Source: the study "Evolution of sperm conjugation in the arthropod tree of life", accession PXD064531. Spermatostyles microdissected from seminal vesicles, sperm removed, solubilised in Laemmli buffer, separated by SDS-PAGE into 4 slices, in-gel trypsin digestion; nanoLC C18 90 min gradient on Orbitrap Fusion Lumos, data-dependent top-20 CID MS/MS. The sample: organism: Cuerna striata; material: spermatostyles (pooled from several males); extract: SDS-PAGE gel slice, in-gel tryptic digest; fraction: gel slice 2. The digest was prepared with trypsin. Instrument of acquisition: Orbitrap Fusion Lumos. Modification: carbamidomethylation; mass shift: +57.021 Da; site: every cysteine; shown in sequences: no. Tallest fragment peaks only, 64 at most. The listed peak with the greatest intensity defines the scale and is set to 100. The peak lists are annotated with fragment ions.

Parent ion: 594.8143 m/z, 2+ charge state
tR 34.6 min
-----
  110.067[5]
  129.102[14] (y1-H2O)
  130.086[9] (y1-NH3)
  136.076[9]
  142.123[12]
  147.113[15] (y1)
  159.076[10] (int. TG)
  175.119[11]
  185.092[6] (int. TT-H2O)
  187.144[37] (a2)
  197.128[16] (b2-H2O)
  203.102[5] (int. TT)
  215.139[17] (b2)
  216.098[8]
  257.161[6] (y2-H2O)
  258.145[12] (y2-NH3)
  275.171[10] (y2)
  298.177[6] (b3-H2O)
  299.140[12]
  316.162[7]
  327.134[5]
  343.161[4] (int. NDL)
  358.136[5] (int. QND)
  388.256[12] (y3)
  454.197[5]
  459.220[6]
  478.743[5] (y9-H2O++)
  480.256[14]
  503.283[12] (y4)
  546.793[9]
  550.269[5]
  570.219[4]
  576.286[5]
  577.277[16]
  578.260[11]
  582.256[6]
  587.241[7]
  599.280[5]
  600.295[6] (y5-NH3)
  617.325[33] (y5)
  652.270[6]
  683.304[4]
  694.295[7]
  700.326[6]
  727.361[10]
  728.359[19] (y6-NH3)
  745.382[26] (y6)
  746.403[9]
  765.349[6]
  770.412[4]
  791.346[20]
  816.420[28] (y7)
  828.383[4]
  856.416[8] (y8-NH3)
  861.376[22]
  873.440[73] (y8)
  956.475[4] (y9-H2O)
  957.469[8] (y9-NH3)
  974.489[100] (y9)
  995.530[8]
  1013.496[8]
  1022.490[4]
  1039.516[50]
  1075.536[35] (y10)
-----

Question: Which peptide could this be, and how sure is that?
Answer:
- ITTGAQNDLQK	99%

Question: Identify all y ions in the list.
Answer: y1, y2, y3, y4, y5, y6, y7, y8, y9 and y10.

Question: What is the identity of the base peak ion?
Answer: The ion at m/z 974.489 is y9, corresponding to the last 9 residues (TGAQNDLQK), charge 1+.

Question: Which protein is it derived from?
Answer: AAA+ ATPase domain-containing protein (g.17289, A0A1B6F8D8, Cuerna arida), residues 666 to 676; number of other genes with the same peptide: 1.